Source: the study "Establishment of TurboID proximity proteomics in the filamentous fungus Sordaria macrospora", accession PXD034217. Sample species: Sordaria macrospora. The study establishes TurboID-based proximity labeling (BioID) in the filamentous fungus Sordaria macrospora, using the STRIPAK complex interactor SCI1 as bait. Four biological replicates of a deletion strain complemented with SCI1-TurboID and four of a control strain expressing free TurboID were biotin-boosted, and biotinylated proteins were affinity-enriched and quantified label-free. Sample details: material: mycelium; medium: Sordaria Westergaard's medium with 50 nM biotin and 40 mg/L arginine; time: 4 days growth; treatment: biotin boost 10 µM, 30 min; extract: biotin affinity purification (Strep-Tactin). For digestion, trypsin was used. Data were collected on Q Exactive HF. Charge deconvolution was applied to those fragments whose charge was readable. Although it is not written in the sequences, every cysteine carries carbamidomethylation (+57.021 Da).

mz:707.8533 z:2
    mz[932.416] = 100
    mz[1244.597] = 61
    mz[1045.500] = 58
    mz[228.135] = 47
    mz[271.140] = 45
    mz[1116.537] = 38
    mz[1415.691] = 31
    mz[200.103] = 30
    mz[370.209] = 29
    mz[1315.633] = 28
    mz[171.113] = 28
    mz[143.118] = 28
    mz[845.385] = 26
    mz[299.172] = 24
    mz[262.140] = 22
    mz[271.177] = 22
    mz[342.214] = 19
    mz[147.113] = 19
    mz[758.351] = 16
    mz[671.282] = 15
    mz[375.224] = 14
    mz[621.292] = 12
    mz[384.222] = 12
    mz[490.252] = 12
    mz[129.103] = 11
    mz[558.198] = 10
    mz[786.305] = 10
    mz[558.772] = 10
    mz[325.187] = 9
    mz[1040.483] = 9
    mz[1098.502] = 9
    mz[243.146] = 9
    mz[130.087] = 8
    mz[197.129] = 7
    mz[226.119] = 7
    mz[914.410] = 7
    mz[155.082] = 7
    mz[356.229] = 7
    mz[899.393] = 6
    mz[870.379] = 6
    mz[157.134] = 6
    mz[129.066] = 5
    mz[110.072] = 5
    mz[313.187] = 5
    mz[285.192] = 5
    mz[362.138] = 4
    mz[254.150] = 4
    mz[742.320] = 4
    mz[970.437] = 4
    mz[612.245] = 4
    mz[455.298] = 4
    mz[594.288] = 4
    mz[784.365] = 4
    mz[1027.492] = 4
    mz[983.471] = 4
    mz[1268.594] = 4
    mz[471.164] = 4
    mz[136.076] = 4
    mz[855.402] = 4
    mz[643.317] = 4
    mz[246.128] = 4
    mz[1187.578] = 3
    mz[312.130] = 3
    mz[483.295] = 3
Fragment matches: 147.113 y1; 262.140 y2; 375.224 y3; 490.252 y4; 621.292 y5; 758.351 y6; 845.385 y7; 932.416 y8; 1045.500 y9; 1116.537 y10; 558.772 y10(2+); 1187.578 y11; 594.288 y11(2+); 1244.597 y12; 1315.633 y13; 171.113 b2; 228.135 b3; 299.172 b4; 370.209 b5; 483.295 b6; 1040.483 b11; 1268.594 b13; 129.103 y1-18; 130.087 y1-17; 914.410 y8-18; 1027.492 y9-18; 143.118 a2; 271.177 a4; 342.214 a5; 455.298 a6; 129.066 internal-AG; 200.103 internal-AGA; 271.140 internal-AGAA; 312.130 internal-SSH; 313.187 internal-GAAI; 471.164 internal-SHMD; 110.072 imm(H)
Assignment: VAGAAISSHMDIDK
Chance of being right: 0.99
Could also be: -
Mass error: -0.1 ppm
Matched intensity: 79%
Cleavages seen: 13 of 13
Taxon: Sordaria macrospora
Order not shown by the fragments: none